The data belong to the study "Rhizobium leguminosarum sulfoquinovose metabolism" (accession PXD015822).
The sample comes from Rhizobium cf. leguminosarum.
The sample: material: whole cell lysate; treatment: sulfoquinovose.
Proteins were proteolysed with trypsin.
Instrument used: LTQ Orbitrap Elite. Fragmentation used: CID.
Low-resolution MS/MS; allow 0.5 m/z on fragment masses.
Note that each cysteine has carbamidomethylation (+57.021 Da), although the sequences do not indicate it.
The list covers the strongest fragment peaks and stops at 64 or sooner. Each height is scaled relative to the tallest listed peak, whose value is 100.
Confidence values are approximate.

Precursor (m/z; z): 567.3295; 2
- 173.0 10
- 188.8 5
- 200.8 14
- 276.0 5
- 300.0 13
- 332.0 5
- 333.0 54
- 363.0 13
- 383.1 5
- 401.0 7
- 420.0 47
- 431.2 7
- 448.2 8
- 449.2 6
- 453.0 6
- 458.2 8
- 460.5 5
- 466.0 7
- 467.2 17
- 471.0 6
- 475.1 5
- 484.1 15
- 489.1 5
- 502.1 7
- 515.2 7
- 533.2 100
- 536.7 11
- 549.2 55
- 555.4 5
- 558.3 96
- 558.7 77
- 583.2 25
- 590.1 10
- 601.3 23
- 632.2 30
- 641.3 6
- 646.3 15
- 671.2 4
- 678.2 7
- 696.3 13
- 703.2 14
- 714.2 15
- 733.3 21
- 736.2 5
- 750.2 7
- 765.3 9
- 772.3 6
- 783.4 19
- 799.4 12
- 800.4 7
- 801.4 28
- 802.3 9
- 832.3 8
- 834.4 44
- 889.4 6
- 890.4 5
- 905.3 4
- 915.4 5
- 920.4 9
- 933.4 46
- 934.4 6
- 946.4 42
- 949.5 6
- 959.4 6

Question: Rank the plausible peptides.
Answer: SIVTTVISGTR
Match confidence: confident, 99%
Other contenders: none

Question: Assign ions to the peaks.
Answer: {"a2": 173.0, "b2": 200.8, "y2": 276.0, "b3": 300.0, "y3": 333.0, "b4-H2O": 383.1, "b4": 401.0, "y4": 420.0, "y9-H2O 2+": 458.2, "y9 2+": 467.2, "b5-H2O": 484.1, "b5": 502.1, "y5-H2O": 515.2, "y5": 533.2, "p-H2O 2+": 558.3, "b6-H2O": 583.2, "b6": 601.3, "y6": 632.2, "b7-H2O": 696.3, "b7": 714.2, "y7": 733.3, "b8-H2O": 783.4, "b8": 801.4, "b8 iso1": 802.3, "y8": 834.4, "y9-H2O": 915.4, "y9": 933.4, "y9 iso1": 934.4, "b10": 959.4}

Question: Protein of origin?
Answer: Pyruvate kinase (BMW22_25305, A0A1L3ZFT3, Rhizobium leguminosarum), residues 142 to 152 (shared; other genes: 6).

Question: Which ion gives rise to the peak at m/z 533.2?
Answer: m/z 533.2: y5, the last 5 residues (ISGTR), charge 1+.

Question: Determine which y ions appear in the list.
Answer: y2, y3, y4, y5, y6, y7, y8 and y9.